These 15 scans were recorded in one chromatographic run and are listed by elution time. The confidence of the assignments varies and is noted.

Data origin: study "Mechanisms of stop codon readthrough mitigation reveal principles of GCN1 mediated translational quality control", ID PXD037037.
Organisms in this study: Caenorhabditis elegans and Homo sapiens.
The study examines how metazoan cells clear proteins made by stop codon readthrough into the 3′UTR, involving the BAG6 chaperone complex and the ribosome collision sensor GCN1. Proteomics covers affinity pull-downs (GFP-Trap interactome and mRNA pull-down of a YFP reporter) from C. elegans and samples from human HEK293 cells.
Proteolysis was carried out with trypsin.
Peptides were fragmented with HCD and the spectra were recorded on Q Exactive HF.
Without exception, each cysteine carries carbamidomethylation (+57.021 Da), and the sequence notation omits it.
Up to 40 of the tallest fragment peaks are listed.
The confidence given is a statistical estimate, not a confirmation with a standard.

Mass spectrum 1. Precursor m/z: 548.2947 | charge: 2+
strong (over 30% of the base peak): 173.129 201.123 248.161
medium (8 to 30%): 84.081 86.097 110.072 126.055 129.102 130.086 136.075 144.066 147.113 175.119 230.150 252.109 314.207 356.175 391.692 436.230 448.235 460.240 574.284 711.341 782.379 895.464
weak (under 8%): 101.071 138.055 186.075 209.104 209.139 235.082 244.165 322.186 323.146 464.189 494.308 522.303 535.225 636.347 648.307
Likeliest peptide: TVIAHNPDTK
How sure: near certain, 99%
Formula: C47H78N14O16
Species: Caenorhabditis elegans
Observed mass: 1094.575 Da
Peak identities:
ion	m/z
immonium K-NH3	84.081
immonium L/I	86.097
immonium H	110.072
y1-H2O+	129.102
y1-NH3+	130.086
y1+	147.113
a2+	173.129
b2+	201.123
internal-AH	209.104
y2-H2O+	230.150
y2+	248.161
internal-HN	252.109
b3+	314.207
internal-IAH	322.186
internal-AHN	323.146
y6++	356.175
y7++	391.692
internal-IAHN	436.230
y8++	448.235
y4+	460.240
internal-HNPD	464.189
a5+	494.308
b5+	522.303
y5+	574.284
b6+	636.347
y6+	711.341
y7+	782.379
y8+	895.464

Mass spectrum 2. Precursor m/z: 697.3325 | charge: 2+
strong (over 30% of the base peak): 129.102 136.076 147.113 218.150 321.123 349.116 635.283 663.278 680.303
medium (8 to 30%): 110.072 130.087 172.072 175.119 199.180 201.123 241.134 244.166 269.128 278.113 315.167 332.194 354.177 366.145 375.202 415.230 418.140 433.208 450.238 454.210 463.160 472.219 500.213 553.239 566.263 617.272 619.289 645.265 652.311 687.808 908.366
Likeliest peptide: none found
Observed mass: 1392.650 Da

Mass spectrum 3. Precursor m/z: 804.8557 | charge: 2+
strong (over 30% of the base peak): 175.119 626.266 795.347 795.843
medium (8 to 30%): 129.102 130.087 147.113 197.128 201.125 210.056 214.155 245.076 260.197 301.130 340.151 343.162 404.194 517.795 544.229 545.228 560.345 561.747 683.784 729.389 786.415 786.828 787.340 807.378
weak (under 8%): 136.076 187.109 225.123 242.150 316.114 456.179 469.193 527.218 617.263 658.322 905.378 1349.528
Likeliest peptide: QLDEAEDEMSRER isolated at M+1
How sure: very likely, 90%
Formula: C62H102N20O28S
Species: Caenorhabditis elegans
Observed mass: 1607.697 Da (M+1 peak)
Peak identities:
ion	m/z
y1+	175.119
a2+	214.155
b2-NH3+	225.123
b2+	242.150
internal-DE	245.076
internal-DEA	316.114
b3-NH3+	340.151
y6++	404.194
b4-NH3+	469.193
y9++	561.747
y10-H2O++	617.263
y10++	626.266
y11++	683.784
parent-H2O++	795.347
parent-NH3++	795.843
y6+	807.378
y7-NH3+	905.378
y11-NH3+	1349.528

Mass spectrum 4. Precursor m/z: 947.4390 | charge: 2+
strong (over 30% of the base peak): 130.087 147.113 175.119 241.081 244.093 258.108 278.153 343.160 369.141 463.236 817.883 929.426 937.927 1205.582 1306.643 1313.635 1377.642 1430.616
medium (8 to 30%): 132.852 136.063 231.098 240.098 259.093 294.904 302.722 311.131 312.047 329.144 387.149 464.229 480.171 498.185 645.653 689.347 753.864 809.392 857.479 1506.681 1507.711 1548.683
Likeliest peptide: EEQEATQTDRIEGQMK isolated at M+1
How sure: near certain, 99%
Formula: C75H125N23O32S
Observed mass: 1892.863 Da (M+1 peak)
Peak identities:
ion	m/z
y1-NH3+	130.087
y1+	147.113
a2+	231.098
internal-EQ-H2O	240.098
b2-H2O+	241.081
internal-EQ	258.108
b2+	259.093
y2+	278.153
internal-QEA	329.144
b3-H2O+	369.141
b3+	387.149
y4+	463.236
b4-H2O+	498.185
y12++	689.347
y13++	753.864
y14-NH3++	809.392
y14++	817.883
parent-H2O++	937.927
y10+	1205.582
y11+	1306.643
b12+	1430.616

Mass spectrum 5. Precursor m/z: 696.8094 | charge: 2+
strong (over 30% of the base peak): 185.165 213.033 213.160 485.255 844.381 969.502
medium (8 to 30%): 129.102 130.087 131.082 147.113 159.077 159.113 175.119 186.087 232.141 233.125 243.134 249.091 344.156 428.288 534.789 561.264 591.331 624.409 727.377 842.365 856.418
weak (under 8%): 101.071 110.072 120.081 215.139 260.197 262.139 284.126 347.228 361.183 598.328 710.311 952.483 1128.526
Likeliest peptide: M[+31.9898]TANVPADAEEGR
How sure: very likely, 85%
Formula: C54H89N17O24S
Species: Caenorhabditis elegans
Observed mass: 1391.604 Da
Peak identities:
ion	m/z
y1+	175.119
y2+	232.141
y3-NH3+	344.156
y3+	361.183
y5+	561.264
y8+	844.381
y11+	1128.526

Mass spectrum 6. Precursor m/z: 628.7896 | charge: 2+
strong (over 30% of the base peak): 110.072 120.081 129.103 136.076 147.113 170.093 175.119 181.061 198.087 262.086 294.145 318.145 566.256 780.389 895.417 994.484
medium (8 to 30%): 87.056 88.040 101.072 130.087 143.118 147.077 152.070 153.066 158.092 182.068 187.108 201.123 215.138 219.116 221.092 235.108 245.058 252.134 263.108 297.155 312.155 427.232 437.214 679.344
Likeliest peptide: NM[+15.9949]VDTLEFDR isolated at M+1
How sure: near certain, 99%
Formula: C52H82N14O20S
Species: Caenorhabditis elegans
Observed mass: 1255.565 Da (M+1 peak)
Peak identities:
ion	m/z
a1+	87.056
immonium D	88.040
immonium F	120.081
y1-NH3+	158.092
y1+	175.119
b2-CH4SO+	198.087
internal-TL	215.138
b2-NH3+	245.058
b2+	262.086
b3-CH4SO+	297.155
y3+	437.214
y4+	566.256
y5+	679.344
y6+	780.389
y7+	895.417
y8+	994.484

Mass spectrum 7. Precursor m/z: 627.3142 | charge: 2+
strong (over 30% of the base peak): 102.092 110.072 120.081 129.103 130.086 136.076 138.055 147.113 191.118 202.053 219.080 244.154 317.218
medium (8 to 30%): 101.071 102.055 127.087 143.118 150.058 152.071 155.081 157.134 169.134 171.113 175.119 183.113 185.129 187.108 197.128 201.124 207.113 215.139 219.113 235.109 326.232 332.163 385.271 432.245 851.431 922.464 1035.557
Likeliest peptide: AM[+15.9949]IASFANN[+0.9840]GLK
How sure: near certain, 98%
Formula: C54H88N14O18S
Species: Caenorhabditis elegans
Observed mass: 1252.614 Da
Peak identities:
ion	m/z
immonium F	120.081
y1-H2O+	129.103
y1-NH3+	130.086
y1+	147.113
b2-CH4SO+	155.081
b2+	219.080
y3+	317.218
b3+	332.163
y4+	432.245
y8+	851.431
y9+	922.464
y10+	1035.557

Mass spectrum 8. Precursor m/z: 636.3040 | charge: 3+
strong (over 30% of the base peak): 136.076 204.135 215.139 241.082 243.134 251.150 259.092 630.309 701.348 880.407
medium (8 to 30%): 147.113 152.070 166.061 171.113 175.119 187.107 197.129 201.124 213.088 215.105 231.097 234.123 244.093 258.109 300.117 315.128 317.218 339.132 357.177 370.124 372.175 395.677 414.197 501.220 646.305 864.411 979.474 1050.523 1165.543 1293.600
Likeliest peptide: not identified
Observed mass: 1905.890 Da

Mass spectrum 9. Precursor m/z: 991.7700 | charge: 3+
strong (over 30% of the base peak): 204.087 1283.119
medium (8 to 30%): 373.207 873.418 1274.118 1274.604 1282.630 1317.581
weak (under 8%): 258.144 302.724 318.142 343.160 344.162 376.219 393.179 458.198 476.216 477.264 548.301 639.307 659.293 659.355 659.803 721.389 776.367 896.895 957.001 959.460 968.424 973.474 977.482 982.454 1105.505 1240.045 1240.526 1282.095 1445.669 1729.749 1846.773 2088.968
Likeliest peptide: TSFGTPTTEN[+0.9840]GSPVM[+15.9949]MPDMTPHHEPEK isolated at M+1
How sure: likely, 75%
Other candidates: TSFGTPTTENGSPVMM[+15.9949]PDMTPHHEPEK isolated at M+2 - long shot, 5%; TSFGTPTTENGSPVM[+15.9949]MPDMTPHHEPEK isolated at M+2 - long shot, 5%
Species: Caenorhabditis elegans
Observed mass: 2972.288 Da (M+1 peak)
Peak identities, taking the likeliest candidate:
ion	m/z
y2-H2O+	258.144
b3-H2O+	318.142
internal-PVM[+15.9949]	344.162
y3+	373.207
b4+	393.179
b5-H2O+	476.216
y5+	639.307
y11++	659.293
y6+	776.367
y7+	873.418
y17++	968.424
y9+	1105.505
y22++	1240.045
y11+	1317.581

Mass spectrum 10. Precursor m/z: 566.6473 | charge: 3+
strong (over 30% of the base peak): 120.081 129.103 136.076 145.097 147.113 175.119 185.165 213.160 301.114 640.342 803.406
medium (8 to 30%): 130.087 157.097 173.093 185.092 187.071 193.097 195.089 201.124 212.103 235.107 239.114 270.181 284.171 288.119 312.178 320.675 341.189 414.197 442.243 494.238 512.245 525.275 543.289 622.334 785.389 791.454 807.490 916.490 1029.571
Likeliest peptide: IVGVN[+0.9840]GQLIYPTTGHK
How sure: very likely, 95%
Formula: C77H124N20O23
Species: Caenorhabditis elegans
Observed mass: 1696.920 Da
Peak identities:
ion	m/z
y1-H2O+	129.103
y1-NH3+	130.087
immonium Y	136.076
y1+	147.113
internal-VG	157.097
a2+	185.165
internal-GH	195.089
b2+	213.160
b3+	270.181
y2+	284.171
internal-N[+0.9840]GQ	301.114
y6++	320.675
y3+	341.189
internal-N[+0.9840]GQL	414.197
y4+	442.243
internal-PTTGH	494.238
y5-H2O+	525.275
y5+	543.289
y6-H2O+	622.334
y6+	640.342
y7-H2O+	785.389
y7+	803.406
y8+	916.490
y9+	1029.571

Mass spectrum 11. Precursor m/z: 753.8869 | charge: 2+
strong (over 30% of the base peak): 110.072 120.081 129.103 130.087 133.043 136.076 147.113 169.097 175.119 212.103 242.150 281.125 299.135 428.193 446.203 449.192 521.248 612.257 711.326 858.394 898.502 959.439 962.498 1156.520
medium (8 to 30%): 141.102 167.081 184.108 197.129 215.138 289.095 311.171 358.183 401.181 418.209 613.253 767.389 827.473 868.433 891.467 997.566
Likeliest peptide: PNSFVAGADIQM[+15.9949]IK
How sure: very likely, 90%
Formula: C66H107N17O21S
Species: Caenorhabditis elegans
Observed mass: 1505.759 Da
Peak identities:
ion	m/z
immonium F	120.081
y1-H2O+	129.103
y1-NH3+	130.087
y1+	147.113
a2+	184.108
b2+	212.103
b3-H2O+	281.125
b3+	299.135
a4+	418.209
b4-H2O+	428.193
b4+	446.203
y8+	891.467
y9-CH4SO+	898.502
y9+	962.498
y10-CH4SO+	997.566

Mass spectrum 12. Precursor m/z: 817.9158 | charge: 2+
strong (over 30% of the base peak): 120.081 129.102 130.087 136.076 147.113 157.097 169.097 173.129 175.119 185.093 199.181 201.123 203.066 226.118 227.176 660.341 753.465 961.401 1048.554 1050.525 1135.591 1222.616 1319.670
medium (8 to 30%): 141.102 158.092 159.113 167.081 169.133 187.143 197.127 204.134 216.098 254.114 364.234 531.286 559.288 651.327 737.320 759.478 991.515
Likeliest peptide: SDIPSSGTSTDLDLVK
How sure: very likely, 90%
Formula: C68H115N17O29
Observed mass: 1633.817 Da
Peak identities:
ion	m/z
y1-H2O+	129.102
y1-NH3+	130.087
y1+	147.113
b2+	203.066
y11-H2O++	559.288
y13-H2O++	651.327
y13++	660.341
y10+	1048.554
y11+	1135.591
y12+	1222.616
y13+	1319.670

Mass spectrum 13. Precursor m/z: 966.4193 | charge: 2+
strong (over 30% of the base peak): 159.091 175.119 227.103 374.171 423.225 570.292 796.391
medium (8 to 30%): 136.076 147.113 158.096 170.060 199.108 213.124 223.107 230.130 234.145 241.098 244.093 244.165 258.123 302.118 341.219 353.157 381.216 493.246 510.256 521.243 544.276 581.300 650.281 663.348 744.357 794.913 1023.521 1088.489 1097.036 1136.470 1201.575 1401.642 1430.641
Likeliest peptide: WAEDNN[+0.9840]LSEQYAEFSK
How sure: toss-up, 55%
Other candidates: WAEDN[+0.9840]NLSEQYAEFSK - toss-up, 40%
Localization is not certain.
Species: Caenorhabditis elegans
Observed mass: 1930.824 Da
Peak identities, taking the likeliest candidate:
ion	m/z
immonium Y	136.076
y1+	147.113
immonium W	159.091
a2+	230.130
y2+	234.145
b2+	258.123
y3+	381.216
y4+	510.256
y6+	744.357
y9+	1088.489
y10+	1201.575
y12+	1430.641

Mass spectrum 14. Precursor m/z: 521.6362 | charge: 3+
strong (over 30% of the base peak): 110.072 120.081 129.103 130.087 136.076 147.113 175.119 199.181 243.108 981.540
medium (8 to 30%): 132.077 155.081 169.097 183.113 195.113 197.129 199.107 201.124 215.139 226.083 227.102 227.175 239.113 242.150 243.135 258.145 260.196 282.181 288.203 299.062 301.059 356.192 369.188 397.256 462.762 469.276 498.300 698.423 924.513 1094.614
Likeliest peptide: ILNQLGPESLTHLK
How sure: near certain, 99%
Formula: C70H119N19O21
Species: Caenorhabditis elegans
Observed mass: 1561.887 Da
Peak identities:
ion	m/z
immonium H	110.072
y1-H2O+	129.103
y1-NH3+	130.087
y1+	147.113
a2+	199.181
b2+	227.175
y2+	260.196
internal-LNQ	356.192
y3+	397.256
y8++	462.762
b4+	469.276
y4+	498.300
y6+	698.423
y8+	924.513
y9+	981.540
y10+	1094.614

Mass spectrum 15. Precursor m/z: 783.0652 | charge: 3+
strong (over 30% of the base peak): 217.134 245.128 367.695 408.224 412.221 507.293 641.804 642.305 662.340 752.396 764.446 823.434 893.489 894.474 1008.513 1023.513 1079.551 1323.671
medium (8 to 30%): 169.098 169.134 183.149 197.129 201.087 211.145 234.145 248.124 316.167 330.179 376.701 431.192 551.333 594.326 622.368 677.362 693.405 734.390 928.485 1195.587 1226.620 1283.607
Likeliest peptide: LLPSACPERGGGAGGAGLHFAGHR isolated at M+2
How sure: toss-up, 50%
Observed mass: 2346.174 Da (M+2 peak)
Peak identities:
ion	m/z
b14++	662.340
y8+	894.474
b22-H2O++	1008.513
y11+	1079.551
b12+	1195.587
b14+	1323.671